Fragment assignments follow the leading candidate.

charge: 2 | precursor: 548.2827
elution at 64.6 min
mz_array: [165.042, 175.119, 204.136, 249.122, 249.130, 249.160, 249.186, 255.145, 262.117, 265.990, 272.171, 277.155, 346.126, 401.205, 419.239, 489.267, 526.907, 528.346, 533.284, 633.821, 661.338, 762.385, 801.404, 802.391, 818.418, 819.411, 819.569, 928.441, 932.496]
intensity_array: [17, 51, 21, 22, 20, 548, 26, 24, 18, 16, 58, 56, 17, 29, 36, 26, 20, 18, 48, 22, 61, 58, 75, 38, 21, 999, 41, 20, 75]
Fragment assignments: 819.411: y7; 249.160: a2; 801.404: y7-H2O; 932.496: y8; 661.338: y5; 272.171: y2; 762.385: y6; 277.155: b2; 175.119: y1; 533.284: y4; 802.391: y7-NH3; 419.239: y3; 401.205: y7-H2O²⁺; 255.145: y2-NH3; 262.117: int. NF
Ranked matches:
* YIGTQNFPR 99%
Mods: none
Elemental formula: C50H74N14O14
Theoretical neutral mass: 1094.5509 Da
Error: -0.0 ppm
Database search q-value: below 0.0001
Protein: Peptidyl-tRNA hydrolase (pth, O66677)
Protein positions: 122-130
Observed mass: 1094.551 Da

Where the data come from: Sample organism: Aquifex aeolicus. Sample conditions: strain: VF5; material: cells; medium: SME mineral medium with H2/CO2 and thiosulfate; time: late exponential phase; extract: soluble fraction. The digesting enzyme was trypsin. For these measurements the instrument was Q Exactive and fragmentation was done by HCD.